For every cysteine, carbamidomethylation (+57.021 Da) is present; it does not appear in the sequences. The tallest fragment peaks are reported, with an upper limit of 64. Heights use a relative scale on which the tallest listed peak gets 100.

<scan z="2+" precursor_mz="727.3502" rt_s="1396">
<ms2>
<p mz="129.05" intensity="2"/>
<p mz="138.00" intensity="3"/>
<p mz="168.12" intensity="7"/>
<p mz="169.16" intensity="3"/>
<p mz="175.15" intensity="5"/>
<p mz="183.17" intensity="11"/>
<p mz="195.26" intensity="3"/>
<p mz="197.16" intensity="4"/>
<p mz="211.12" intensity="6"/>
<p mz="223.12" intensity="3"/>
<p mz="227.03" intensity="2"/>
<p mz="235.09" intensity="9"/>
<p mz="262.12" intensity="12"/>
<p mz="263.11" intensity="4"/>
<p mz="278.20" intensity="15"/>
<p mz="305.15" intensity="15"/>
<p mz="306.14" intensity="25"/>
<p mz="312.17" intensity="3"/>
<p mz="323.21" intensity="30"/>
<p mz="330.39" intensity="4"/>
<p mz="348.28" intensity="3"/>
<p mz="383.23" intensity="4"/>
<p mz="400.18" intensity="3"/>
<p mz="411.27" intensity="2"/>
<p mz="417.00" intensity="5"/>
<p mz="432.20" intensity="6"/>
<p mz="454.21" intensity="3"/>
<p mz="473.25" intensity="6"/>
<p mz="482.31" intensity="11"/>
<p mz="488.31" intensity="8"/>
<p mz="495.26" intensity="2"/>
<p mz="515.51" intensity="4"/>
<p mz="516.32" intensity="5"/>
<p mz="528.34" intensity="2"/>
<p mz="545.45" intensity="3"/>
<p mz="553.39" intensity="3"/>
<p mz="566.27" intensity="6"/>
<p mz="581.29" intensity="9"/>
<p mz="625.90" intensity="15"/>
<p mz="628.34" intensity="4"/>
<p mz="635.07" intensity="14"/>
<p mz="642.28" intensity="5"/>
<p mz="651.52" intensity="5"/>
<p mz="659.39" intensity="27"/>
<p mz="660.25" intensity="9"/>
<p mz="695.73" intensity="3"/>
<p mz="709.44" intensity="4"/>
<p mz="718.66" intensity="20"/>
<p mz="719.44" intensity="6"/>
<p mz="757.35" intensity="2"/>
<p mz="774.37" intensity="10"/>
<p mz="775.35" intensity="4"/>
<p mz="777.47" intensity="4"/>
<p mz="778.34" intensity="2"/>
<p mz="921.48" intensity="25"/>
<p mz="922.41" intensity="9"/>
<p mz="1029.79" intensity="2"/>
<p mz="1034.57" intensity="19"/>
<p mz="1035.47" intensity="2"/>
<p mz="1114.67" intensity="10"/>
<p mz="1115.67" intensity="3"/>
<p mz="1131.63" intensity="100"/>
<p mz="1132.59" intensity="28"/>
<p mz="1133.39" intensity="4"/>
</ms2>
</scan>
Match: QGHPIFDNQNQR
How sure: 99%
Mods: none; Formula: C61H92N22O20; Theoretical neutral mass: 1452.6858 Da; Precursor mass error: +0.0 ppm; Bond coverage: 8 of 11; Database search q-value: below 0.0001; From protein: catalase (MSMEI_6071, I7GAC8); Organism: Mycolicibacterium smegmatis; Observed mass: 1452.686 Da
Fragment assignments:
1131.63 y9
323.21 b3
1132.59 y9 13C
659.39 y5
306.14 b3-NH3
921.48 y7
718.66 p-H2O²⁺
1034.57 y8
625.90 y10-H2O²⁺
305.15 b3-H2O
635.07 y10²⁺
1114.67 y9-NH3
774.37 y6
660.25 y5 13C
922.41 y7 13C
168.12 b2-H2O
175.15 y1
642.28 y5-NH3
516.32 b5-NH3
777.47 b7-H2O
775.35 y6 13C
1115.67 y9-NH3 13C
400.18 y3-NH3
545.45 y4
757.35 y6-NH3
528.34 y4-NH3
1035.47 y8 13C

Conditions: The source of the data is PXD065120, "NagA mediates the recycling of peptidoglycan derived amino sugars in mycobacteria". The sample was obtained from Mycolicibacterium smegmatis. The digest was prepared with trypsin. Measurements were performed with Orbitrap Fusion as the instrument. Fragment tolerance: 0.5 m/z.